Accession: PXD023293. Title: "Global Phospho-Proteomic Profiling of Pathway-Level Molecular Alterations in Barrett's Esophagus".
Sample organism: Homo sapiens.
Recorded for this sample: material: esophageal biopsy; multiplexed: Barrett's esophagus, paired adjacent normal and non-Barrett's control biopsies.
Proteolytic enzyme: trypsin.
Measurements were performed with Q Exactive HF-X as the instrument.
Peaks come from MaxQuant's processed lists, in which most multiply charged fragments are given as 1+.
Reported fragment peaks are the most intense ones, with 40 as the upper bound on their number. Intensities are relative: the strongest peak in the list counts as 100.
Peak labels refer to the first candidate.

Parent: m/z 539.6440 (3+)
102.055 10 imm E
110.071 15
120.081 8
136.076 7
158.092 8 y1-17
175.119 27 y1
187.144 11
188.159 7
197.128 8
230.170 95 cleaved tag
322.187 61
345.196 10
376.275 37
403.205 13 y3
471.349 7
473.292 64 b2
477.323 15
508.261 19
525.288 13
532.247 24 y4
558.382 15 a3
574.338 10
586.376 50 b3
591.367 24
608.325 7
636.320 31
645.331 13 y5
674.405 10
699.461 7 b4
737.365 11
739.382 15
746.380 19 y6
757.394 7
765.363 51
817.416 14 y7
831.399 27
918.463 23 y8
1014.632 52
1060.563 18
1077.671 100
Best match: DK(+229.16)ILTATIENNR
Confidence: 99%
Mods: a TMT 6/10/11-plex tag on K2; Cleavages seen: 9 of 11; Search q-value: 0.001; Neutral mass: 1615.910 Da; Stretches of unproven order: D1-K2